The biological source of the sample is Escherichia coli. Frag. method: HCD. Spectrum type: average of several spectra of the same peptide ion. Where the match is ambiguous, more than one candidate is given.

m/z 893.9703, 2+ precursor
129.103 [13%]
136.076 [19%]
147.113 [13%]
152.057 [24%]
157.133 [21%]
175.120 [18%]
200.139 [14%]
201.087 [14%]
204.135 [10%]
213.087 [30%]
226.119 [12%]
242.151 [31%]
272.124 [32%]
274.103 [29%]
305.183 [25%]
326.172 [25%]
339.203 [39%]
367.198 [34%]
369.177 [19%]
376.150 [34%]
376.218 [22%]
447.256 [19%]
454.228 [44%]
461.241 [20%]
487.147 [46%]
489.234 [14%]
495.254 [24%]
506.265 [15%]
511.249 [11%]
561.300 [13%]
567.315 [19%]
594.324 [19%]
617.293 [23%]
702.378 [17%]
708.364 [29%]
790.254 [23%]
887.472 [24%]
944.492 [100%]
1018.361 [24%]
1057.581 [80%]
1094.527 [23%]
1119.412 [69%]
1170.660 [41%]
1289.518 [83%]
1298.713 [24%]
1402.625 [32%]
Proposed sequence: E[Glu->pyro-Glu]AAIQVSN[Deamidated]VAIFNAATGK
Certainty: 99%
Other possibilities: none in contention
Modifications: cyclisation to pyroglutamate on E1 and deamidation on N8 | Chemical formula: C79H127N21O26 | Cleavages seen: 10 of 17 | From protein: Large ribosomal subunit protein uL24 (rplX, P60624) | Protein's organism: Escherichia coli | Residues whose order the peaks leave open: E1-I4, S7-I11
Labelled peaks:
- 147.113: y1
- 204.135: y2
- 305.183: y3
- 376.218: y4
- 447.256: y5
- 561.300: y6
- 708.364: y7
- 367.198: b4
- 495.254: b5
- 594.324: b6
- 129.103: y1-H2O
- 226.119: a3
- 339.203: a4
Further peaks fit a co-eluting peptide: YPDLQIIGGNVATAAGAR (2+, m/z 893.98): y1 175.120, b3 376.150, b4 489.234, b5 617.293, y10 887.472, y11 944.492, y12 1057.581, y13 1170.660, y14 1298.713